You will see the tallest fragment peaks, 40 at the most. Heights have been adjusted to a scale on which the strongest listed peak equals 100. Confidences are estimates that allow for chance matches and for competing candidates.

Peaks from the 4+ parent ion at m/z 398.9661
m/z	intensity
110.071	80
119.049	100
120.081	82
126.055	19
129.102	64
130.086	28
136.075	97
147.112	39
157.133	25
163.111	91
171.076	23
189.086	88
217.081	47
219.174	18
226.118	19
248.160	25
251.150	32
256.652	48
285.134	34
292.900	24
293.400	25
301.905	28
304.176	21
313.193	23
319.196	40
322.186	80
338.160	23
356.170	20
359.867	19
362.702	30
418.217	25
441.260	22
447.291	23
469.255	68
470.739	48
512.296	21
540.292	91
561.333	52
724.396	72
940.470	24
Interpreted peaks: y1 +K 147.112, y2 +T 248.160, y3 +A 319.196, y4 +K 447.291, y5 +N 561.333, y6 +Y 724.396, y6^2 362.702, y8 +SE 940.470, y8^2 470.739, b3 +ALH 322.186, b4 +F 469.255, b5 +A 540.292, y1-18 129.102, y1-17 130.086, y7-18^2 418.217, b3-18 304.176, a2 157.133, a4 441.260, a5 512.296, internal SE-28 189.086, internal SE 217.081, internal LH 251.150, internal HF 285.134, internal HFA 356.170, Imm-H 110.071, Imm-F 120.081, Imm-Y 136.075
Possible sequences: {"ALHFAISEYNKATK": 0.99}
Bond coverage: 10 of 13; Protein match: Cystatin-SN (CST1, P01037); Position in protein: 47-60; Neutral mass: 1591.835 Da

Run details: Derived from Homo sapiens. Sample conditions: strain: MDA-MB-231; material: conditioned medium (secretome); method: SILAC, Q Exactive. Digested with trypsin. Precursors were fragmented using HCD.